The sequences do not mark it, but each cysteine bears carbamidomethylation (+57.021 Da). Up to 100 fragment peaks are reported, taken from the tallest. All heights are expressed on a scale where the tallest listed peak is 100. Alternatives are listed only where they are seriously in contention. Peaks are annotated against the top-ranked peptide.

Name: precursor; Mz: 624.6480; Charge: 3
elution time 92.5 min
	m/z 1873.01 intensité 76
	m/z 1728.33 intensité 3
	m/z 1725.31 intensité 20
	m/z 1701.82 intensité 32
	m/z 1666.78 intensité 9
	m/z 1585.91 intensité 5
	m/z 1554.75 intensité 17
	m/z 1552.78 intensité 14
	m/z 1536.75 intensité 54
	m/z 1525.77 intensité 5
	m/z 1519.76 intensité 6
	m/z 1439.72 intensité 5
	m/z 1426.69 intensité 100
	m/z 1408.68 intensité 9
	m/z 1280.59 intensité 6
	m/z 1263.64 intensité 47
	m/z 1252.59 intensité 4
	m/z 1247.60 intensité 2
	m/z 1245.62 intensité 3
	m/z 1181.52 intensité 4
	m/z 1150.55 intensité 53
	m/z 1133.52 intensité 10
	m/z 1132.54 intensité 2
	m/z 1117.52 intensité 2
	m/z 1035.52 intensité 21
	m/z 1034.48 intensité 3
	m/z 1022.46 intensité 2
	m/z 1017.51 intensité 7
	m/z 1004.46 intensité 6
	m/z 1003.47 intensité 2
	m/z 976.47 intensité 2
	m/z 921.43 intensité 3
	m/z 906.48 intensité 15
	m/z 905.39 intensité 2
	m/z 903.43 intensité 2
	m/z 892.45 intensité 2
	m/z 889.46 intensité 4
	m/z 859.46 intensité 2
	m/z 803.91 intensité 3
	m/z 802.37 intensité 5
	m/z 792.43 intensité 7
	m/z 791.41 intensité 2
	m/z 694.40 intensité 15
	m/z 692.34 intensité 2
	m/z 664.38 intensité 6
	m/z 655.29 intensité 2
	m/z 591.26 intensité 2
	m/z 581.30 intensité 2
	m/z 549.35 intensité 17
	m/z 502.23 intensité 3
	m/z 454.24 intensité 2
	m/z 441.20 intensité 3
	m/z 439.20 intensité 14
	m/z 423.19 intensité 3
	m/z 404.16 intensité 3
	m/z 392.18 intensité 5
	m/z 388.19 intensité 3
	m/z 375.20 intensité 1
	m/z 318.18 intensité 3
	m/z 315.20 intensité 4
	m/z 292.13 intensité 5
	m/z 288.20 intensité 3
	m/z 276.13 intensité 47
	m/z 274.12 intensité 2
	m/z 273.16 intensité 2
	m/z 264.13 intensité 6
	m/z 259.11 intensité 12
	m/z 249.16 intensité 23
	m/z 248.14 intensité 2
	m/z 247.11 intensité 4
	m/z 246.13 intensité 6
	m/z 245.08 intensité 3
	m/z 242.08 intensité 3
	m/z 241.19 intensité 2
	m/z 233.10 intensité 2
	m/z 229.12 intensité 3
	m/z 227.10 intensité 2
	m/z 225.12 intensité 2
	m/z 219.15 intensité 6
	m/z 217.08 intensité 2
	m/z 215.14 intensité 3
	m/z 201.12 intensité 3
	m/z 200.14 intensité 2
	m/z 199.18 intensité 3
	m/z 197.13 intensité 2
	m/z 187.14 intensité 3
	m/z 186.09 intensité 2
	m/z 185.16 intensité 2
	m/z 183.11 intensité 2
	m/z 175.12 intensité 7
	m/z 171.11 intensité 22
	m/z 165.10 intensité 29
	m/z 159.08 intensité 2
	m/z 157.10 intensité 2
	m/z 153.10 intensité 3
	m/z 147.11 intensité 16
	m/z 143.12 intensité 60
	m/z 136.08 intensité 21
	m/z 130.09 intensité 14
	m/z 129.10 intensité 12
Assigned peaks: 147.11 (y(1) +K), 197.13 (y(3)++ +FV), 549.35 (y(4) +R), 664.38 (y(5) +D), 792.43 (y(6) +Q), 906.48 (y(7) +N), 1035.52 (y(8) +E), 1150.55 (y(9) +D), 1263.64 (y(10) +I), 1426.69 (y(11) +Y), 1554.75 (y(12) +Q), 1701.82 (y(13) +F), 171.11 (b(2) +AV), 318.18 (b(3) +F), 129.10 (y(1)-H2O), 130.09 (y(1)-NH3), 889.46 (y(7)-NH3), 1017.51 (y(8)-H2O), 1132.54 (y(9)-H2O), 1133.52 (y(9)-NH3), 1245.62 (y(10)-H2O), 1408.68 (y(11)-H2O), 1536.75 (y(12)-H2O), 153.10 (b(2)-H2O), 143.12 (a(2)), 201.12 (ID-CO internal), 217.08 (DE-CO internal), 229.12 (ID internal), 245.08 (DE internal), 248.14 (FQ-CO internal), 264.13 (QY-CO internal), 276.13 (FQ internal), 292.13 (QY internal), 375.20 (VFQ internal), 392.18 (YID internal), 439.20 (FQY internal), 136.08 (imm(Y))
Putative peptide: AVFQYIDENQDRFVK
Confidence: 99%
Molecular formula: C85H126N22O26; Monoisotopic mass: 1870.9214 Da; Precursor error: +0.4 ppm; Matched intensity: 64%; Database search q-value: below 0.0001; Source protein: Cytosolic non-specific dipeptidase (Cndp2, Q6Q0N1); Species: Rattus norvegicus; Precursor neutral mass: 1870.922 Da

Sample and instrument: organism=Rattus norvegicus. The digesting enzyme was trypsin. Spectra were acquired on Q Exactive.